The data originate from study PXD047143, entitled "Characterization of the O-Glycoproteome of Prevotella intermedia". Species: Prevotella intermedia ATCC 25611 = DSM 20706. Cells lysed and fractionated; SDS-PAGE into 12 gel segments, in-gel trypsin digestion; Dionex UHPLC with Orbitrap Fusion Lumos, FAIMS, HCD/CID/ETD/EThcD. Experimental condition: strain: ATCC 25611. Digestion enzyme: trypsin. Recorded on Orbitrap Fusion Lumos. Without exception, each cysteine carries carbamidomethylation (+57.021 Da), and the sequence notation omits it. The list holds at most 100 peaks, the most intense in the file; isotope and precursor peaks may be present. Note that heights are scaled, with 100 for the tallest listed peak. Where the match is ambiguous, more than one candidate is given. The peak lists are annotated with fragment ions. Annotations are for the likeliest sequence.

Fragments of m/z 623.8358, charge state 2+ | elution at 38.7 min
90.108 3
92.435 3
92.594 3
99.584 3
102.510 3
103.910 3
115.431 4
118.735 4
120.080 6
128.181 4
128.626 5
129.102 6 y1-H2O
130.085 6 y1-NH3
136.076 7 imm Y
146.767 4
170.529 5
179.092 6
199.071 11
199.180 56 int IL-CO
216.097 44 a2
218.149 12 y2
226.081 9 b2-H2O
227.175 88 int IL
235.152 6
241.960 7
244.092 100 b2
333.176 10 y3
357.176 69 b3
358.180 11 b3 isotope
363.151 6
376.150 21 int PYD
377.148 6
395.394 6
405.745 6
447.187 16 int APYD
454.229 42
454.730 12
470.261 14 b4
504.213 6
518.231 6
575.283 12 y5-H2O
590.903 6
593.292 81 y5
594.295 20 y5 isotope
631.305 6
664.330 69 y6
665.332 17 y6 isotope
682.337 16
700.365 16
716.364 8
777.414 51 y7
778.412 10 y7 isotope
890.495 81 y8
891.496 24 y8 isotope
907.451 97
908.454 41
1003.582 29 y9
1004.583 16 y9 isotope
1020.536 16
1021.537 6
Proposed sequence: NEILIAPYDAK [high]
Molecular formula: C57H91N13O18
Theoretical neutral mass: 1245.6605 Da
Precursor error: -2.8 ppm
Bonds covered: 7 of 10
Precursor neutral mass: 1245.657 Da
Order not fixed by the main ion series: N1-E2, P7-Y8, A10-K11